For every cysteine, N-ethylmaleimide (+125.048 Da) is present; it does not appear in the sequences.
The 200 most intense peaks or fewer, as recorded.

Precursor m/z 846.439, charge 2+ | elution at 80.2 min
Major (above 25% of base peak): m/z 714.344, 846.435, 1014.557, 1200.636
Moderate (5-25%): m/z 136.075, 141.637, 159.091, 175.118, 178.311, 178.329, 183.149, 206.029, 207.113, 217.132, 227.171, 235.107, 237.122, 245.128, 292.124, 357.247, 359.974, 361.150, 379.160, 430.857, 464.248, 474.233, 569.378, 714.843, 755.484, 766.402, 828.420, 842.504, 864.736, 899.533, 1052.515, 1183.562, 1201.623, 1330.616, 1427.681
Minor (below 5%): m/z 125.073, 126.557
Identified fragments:
Imm-Y: 136.075
Imm-W: 159.091
y1: 175.118
a2: 207.113
b2: 235.107
b3: 292.124
b4-H2O: 361.150
b4: 379.160
b5-H2O: 474.233
y5: 569.378
y7: 755.484
y8: 842.504
parent++: 846.435
y9: 899.533
y10: 1014.557
y11: 1200.636
Best match: AYGSIWDGSSVPLLAR, 99%
Mods: none | Theoretical neutral mass: 1690.8679 Da | Matched intensity: 57% | Bonds covered: 10 of 15 | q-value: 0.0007

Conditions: Species in the dataset: Yarrowia lipolytica and Rhodotorula toruloides. Conditions of this sample: strain: IFO0880; material: cells; method: label-free data-dependent acquisition, Orbitrap Fusion Lumos. Enzyme used for proteolysis: trypsin. Fragmentation type: HCD.